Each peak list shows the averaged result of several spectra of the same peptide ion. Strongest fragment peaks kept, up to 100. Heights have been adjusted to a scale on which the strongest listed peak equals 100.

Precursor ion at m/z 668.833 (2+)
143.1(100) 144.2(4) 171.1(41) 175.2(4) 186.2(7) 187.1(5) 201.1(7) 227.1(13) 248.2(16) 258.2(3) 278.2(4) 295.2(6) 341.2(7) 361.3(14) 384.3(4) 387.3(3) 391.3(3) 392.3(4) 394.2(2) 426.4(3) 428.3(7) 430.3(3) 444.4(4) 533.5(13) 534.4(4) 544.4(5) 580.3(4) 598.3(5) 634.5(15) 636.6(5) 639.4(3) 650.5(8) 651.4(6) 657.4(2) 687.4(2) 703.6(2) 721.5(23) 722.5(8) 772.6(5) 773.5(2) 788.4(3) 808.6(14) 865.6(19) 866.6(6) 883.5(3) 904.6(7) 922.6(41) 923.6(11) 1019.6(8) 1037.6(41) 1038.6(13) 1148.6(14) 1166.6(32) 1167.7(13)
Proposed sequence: AVEDGGSSTATLTK (very high)
Elemental formula: C54H93N15O24; Cleavages seen: 10 of 13
Identified fragments: 143.1 a2; 1037.6 y11; 171.1 b2; 922.6 y10; 1166.6 y12; 721.5 y7; 865.6 y9; 248.2 y2; 634.5 y6; 1148.6 y12-H2O; 361.3 y3; 808.6 y8; 1038.6 y11 iso1; 533.5 y5; 1167.7 y12 iso1; 923.6 y10 iso1; 1019.6 y11-H2O; 722.5 y7 iso1; 904.6 y10-H2O; 866.6 y9 iso1; 598.3 b7-H2O; 534.4 y5 iso1; 387.3 a4

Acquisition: Sample organism: Zea mays. Ions fragmented via HCD. Low-resolution MS/MS; allow 0.5 m/z on fragment masses.